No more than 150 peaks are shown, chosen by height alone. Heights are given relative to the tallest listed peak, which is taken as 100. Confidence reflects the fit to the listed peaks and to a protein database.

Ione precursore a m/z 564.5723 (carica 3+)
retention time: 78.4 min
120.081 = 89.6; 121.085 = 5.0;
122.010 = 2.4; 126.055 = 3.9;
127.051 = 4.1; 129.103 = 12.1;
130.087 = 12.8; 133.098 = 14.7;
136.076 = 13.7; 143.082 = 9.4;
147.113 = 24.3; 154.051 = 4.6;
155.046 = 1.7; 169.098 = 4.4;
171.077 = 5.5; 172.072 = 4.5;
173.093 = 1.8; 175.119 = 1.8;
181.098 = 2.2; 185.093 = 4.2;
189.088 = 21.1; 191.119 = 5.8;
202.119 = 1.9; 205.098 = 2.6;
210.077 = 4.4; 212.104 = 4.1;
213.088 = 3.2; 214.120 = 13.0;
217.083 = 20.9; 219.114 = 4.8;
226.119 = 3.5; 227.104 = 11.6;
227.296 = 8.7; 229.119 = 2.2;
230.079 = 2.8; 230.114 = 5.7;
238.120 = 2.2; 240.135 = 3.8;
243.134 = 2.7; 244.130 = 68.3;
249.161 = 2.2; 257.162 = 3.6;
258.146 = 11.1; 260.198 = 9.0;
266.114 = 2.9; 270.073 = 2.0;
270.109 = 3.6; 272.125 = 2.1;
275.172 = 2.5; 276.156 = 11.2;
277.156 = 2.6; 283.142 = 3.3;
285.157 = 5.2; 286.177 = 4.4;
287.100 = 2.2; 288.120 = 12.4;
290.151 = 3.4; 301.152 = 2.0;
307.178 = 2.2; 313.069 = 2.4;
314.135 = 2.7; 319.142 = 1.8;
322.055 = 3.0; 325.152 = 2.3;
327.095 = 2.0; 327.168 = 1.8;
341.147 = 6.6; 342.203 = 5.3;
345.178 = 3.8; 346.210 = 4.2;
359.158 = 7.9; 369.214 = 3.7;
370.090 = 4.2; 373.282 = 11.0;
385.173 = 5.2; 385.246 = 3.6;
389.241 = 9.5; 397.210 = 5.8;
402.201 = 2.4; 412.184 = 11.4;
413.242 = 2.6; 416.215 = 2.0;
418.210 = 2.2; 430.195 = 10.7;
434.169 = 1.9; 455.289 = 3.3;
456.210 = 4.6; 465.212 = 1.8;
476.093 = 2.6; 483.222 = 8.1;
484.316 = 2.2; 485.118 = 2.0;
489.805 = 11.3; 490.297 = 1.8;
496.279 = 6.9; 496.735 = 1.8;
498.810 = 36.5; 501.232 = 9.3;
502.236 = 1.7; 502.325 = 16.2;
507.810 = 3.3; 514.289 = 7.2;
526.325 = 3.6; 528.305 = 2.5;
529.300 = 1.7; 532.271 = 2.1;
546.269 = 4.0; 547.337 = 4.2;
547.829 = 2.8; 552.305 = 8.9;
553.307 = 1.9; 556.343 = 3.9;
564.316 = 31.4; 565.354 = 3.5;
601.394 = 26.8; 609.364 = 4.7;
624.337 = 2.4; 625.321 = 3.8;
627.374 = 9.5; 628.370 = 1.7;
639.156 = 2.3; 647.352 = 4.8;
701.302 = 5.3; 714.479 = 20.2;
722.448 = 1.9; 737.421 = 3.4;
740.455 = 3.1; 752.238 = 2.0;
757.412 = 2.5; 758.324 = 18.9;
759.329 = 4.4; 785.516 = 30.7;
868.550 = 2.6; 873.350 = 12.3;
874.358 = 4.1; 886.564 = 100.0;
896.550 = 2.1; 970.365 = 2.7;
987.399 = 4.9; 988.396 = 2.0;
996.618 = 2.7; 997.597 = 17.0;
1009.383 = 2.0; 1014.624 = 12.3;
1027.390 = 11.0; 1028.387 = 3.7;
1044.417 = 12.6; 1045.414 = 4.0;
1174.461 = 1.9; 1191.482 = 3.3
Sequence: SEAAAAFGNDGC[Methylthio]YLEK
Confidence in the match: 99%
Formula: C71H106N18O26S2
Monoisotopic mass: 1690.6967 Da
Bonds covered: 14 of 15
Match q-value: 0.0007
Stretches of unproven order: S1-E2
Peak identities: 120.081 -> immonium F, 147.113 -> y1, 189.088 -> a2, 217.083 -> b2, 758.324 -> y6, 136.076 -> immonium Y, 214.120 -> AAA internal, 130.087 -> y1-NH3, 1044.417 -> y9, 288.120 -> b3, 873.350 -> y7, 129.103 -> y1-H2O, 412.184 -> b5-H2O, 276.156 -> y2, 258.146 -> y2-H2O, 1027.390 -> y9-NH3, 430.195 -> b5, 389.241 -> y3, 501.232 -> b6, 552.305 -> y4, 483.222 -> b6-H2O, 359.158 -> b4, 341.147 -> b4-H2O, 701.302 -> y5, 285.157 -> AAAA internal, 121.085 -> immonium F M+1, 987.399 -> y8, 759.329 -> y6 M+1, 370.090 -> GC[Methylthio]Y internal, 874.358 -> y7 M+1, 1045.414 -> y9 M+1, 1028.387 -> y9-NH3 M+1, 270.109 -> b3-H2O, 290.151 -> AAF internal, 1191.482 -> y10, 322.055 -> DGC[Methylthio] internal, 970.365 -> y8-NH3, 402.201 -> a5, 287.100 -> GND internal, 272.125 -> EAA internal, 988.396 -> y8 M+1, 485.118 -> DGC[Methylthio]Y internal, 434.169 -> FGND internal, 553.307 -> y4 M+1, 1174.461 -> y10-NH3, 319.142 -> FGN internal, 502.236 -> b6 M+1

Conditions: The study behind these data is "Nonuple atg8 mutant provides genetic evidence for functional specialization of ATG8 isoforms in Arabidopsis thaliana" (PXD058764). The biological source of the sample is Arabidopsis thaliana. Sample conditions: strain: Col-0; material: seedlings, 7-day-old; extract: streptavidin pull-down of biotinylated proteins, on-bead trypsin digest. Peptides were generated by digestion with trypsin. Precursors were fragmented using HCD; instrument: Orbitrap Exploris 480.